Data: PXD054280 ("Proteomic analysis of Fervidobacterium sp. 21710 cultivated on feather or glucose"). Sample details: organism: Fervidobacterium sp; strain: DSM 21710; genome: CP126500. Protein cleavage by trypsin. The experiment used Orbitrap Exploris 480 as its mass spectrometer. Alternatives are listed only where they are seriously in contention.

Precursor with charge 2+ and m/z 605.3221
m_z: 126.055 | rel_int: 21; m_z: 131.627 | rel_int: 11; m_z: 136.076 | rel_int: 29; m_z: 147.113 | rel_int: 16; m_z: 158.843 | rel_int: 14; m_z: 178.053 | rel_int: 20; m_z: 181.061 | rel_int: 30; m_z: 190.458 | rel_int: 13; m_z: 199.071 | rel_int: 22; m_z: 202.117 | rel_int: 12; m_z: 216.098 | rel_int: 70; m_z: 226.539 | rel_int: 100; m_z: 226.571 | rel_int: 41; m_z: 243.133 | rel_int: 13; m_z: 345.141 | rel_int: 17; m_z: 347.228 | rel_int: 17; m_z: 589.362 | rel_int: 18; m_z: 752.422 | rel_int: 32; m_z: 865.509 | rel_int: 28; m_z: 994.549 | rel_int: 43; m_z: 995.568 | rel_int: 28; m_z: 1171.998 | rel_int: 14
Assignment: SQELYLESLK
Certainty: very strong
Elemental formula: C54H88N12O19 | Mass error: +0.6 ppm | Bond coverage: 6 of 9 | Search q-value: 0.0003 | Order taken from the database: S1-Q2, L6-E7, S8-L9
Peak assignments: {"imm(Y)": 136.076, "y1": 147.113, "b2-NH3": 199.071, "b2": 216.098, "int EL": 243.133, "b3": 345.141, "y3": 347.228, "y5": 589.362, "y6": 752.422, "y7": 865.509, "y8": 994.549}